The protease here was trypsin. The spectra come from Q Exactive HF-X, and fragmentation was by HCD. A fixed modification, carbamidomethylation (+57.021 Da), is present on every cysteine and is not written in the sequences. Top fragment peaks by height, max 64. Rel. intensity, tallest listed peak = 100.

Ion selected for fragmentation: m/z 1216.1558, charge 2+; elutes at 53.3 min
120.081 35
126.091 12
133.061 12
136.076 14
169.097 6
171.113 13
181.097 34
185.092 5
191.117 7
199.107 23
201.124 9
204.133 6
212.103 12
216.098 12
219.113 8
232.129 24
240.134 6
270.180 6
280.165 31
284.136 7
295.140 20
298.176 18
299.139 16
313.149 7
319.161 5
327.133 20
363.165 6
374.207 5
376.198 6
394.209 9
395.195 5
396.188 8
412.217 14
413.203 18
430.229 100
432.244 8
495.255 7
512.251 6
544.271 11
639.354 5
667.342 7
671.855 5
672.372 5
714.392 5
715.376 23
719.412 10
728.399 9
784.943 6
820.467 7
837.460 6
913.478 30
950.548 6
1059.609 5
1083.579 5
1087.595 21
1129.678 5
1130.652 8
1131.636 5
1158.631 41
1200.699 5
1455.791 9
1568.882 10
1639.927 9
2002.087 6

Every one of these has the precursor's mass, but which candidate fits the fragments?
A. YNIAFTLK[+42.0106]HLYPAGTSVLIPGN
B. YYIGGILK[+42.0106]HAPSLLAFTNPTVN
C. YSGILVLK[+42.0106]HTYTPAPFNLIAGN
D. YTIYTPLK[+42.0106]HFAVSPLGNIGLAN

Option B.

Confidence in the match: 99%
Fragment ions:
y1 133.06
y2 232.13
y4 430.23
y5 544.27
b2 327.13
b6 667.34
b8 950.55
b9 1087.60
b10 1158.63
b12^2 671.86
b13 1455.79
b13^2 728.40
b14 1568.88
b14^2 784.94
b15 1639.93
b15^2 820.47
b18 2002.09
y4-NH3 413.20
b13-H2O^2 719.41
a2 299.14
a3 412.22
internal AP 169.10
internal IG 171.11
internal PT-H2O 181.10
internal PS 185.09
internal AF-CO 191.12
internal PT 199.11
internal SL 201.12
internal NP 212.10
internal TN 216.10
internal AF 219.11
internal PSL-H2O 280.17
internal TNP-H2O 295.14
internal PSL 298.18
internal TNP 313.15
internal FTN 363.17
Imm-F 120.08
Imm-K(ac)-NH3 126.09
Imm-Y 136.08